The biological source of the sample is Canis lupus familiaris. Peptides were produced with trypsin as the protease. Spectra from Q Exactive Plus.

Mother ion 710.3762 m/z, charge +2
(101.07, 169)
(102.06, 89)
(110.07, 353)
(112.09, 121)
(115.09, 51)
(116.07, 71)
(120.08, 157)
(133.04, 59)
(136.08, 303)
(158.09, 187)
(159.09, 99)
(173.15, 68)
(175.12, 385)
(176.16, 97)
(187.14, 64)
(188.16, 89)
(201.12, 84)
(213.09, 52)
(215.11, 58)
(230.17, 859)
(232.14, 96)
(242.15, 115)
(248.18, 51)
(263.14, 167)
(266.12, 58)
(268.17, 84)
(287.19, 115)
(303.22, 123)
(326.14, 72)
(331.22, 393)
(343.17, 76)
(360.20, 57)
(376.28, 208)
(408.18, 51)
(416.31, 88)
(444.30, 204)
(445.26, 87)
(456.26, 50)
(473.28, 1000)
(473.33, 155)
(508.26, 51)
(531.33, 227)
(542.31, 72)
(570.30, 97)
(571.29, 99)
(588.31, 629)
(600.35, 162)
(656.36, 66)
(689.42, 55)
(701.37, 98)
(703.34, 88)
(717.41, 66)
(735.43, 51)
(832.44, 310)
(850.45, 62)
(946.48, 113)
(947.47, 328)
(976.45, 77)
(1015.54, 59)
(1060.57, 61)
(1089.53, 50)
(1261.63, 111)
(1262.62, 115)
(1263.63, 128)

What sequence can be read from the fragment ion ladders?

A neutral mass of 1418.738 Da follows from the precursor at m/z 710.3762 with charge 2+.

From the C-terminus, the y series, with water plus one proton (19.018) as its origin:
y1 175.12: +156.10 = R
y2 232.14: +57.02 = G
y3 360.20: +128.06 = Q
y4 473.28: +113.08 = L/I
y5 588.31: +115.03 = tentatively D
y6 703.34: +115.03 = tentatively D
y8 976.45: +273.11 = a mass that would fit C(+57.02) + L/I, or S + W
y9 1089.53: +113.08 = L/I
From the final y ion to the full peptide (MH+): 330.22 = T with the terminal +229.16

Take a proton (1.007) as the start and read the b series from the N-terminus:
b1 331.22: +330.21 = T with the terminal +229.16
b2 444.30: +113.08 = L/I
b3 531.33: +87.03 = S
b4 717.41: +186.08 = W
b5 832.44: +115.03 = tentatively D
b6 947.47: +115.03 = tentatively D

These singly charged ions give only part of the sequence: [TMT6plex]-TLSW{115.03}{115.03}LQGR. Mass does not tell L from I, so L stands for either.

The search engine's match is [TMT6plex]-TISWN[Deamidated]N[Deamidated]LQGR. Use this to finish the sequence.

N[Deamidated] accounts for the 115.03 gap (calc. 115.027).
N[Deamidated] accounts for the 115.03 gap (calc. 115.027).
Whole peptide: calculated 1418.736 Da, measured 1418.738.

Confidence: 0.99
Peak labels: 473.28: y4; 230.17: whole tag; 588.31: y5; 331.22: b1; 175.12: y1; 947.47: b6; 832.44: b5; 531.33: b3; 444.30: b2; 158.09: y1-NH3; 101.07: immonium Q; 303.22: a1; 112.09: immonium R-NH3; 242.15: internal-LQ; 159.09: immonium W; 571.29: y5-NH3; 701.37: parent-H2O^2; 232.14: y2; 416.31: a2; 703.34: y6; 201.12: internal-IS; 976.45: y8; 343.17: y3-NH3; 717.41: b4; 215.11: y2-NH3; 360.20: y3; 456.26: y4-NH3; 1089.53: y9